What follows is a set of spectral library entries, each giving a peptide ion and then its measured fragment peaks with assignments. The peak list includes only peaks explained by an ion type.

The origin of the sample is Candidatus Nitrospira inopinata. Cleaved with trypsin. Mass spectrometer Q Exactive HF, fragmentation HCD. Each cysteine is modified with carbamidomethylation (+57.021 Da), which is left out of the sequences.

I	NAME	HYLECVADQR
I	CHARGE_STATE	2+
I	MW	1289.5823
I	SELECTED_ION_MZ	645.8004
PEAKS
101.072 <5>(imm Q) 110.072 <100>(imm H) 112.088 <5>(imm R-NH3) 136.076 <10>(imm Y) 158.093 <6>(y_1-NH3)
175.119 <35>(y_1) 273.135 <54>(a_2) 286.153 <6>(y_2-NH3) 301.130 <56>(b_2) 303.178 <87>(y_2)
396.204 <25>(b_3-H2O) 414.214 <6>(b_3) 543.256 <5>(b_4) 588.314 <5>(y_5) 748.342 <12>(y_6)
877.384 <23>(y_7) 988.421 <9>(b_8) 990.468 <61>(y_8) 1153.533 <36>(y_9)
Confidence in the match: 99%

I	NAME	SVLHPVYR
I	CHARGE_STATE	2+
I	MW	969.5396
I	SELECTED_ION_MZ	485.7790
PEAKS
70.066 <6>(imm P) 72.082 <5>(imm V) 86.097 <20>(imm L/I) 110.072 <64>(imm H) 112.087 <3>(imm R-NH3)
136.076 <3>(imm Y) 158.093 <2>(y_1-NH3) 159.113 <33>(a_2) 169.134 <2>(int. PV-CO) 175.119 <21>(y_1)
187.108 <25>(b_2) 197.129 <3>(int. PV) 223.156 <9>(int. LH-CO) 235.118 <2>(int. HP) 251.151 <18>(int. LH)
267.656 <4>(b_5²⁺) 300.192 <2>(b_3) 321.157 <4>(y_2-NH3) 336.185 <21>(y_5²⁺) 338.182 <2>(y_2)
360.191 <2>(int. PVY) 392.728 <3>(y_6²⁺) 409.257 <8>(a_4) 437.252 <8>(b_4) 516.294 <1>(b_5-H2O)
517.278 <6>(y_4-NH3) 534.305 <100>(b_5) 671.364 <25>(y_5) 784.448 <15>(y_6)
Confidence in the match: 99%

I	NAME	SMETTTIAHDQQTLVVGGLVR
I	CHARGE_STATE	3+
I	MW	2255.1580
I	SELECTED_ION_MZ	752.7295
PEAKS
175.119 <55>(y_1) 191.085 <95>(a_2) 219.080 <60>(b_2) 348.123 <19>(b_3) 444.294 <19>(y_4)
501.316 <76>(y_5) 600.384 <100>(y_6) 699.453 <86>(y_7) 711.399 <32>(y_13²⁺) 746.916 <19>(y_14²⁺)
812.537 <31>(y_8) 853.983 <16>(y_16²⁺) 904.505 <18>(y_17²⁺) 913.585 <33>(y_9) 955.030 <24>(y_18²⁺)
1010.547 <20>(y_19-H2O²⁺) 1019.553 <30>(y_19²⁺) 1169.703 <21>(y_11) 1284.730 <37>(y_12) 1421.794 <19>(y_13)
1492.830 <16>(y_14)
Confidence in the match: 99%

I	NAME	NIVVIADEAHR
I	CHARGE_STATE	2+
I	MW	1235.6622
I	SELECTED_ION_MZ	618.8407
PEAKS
86.097 <37>(imm L/I) 110.072 <21>(imm H) 112.088 <5>(imm R-NH3) 158.093 <7>(y_1-NH3) 171.150 <7>(int. VV-CO)
175.119 <39>(y_1) 185.165 <15>(int. IV-CO) 199.145 <9>(int. VV) 200.140 <100>(a_2) 213.160 <17>(int. IV)
228.135 <78>(b_2) 327.203 <53>(b_3) 383.216 <11>(y_3) 406.208 <6>(y_7²⁺) 426.272 <14>(b_4)
512.258 <24>(y_4) 627.286 <16>(y_5) 698.323 <39>(y_6) 811.407 <58>(y_7) 910.476 <66>(y_8)
1009.545 <56>(y_9)
Confidence in the match: 99%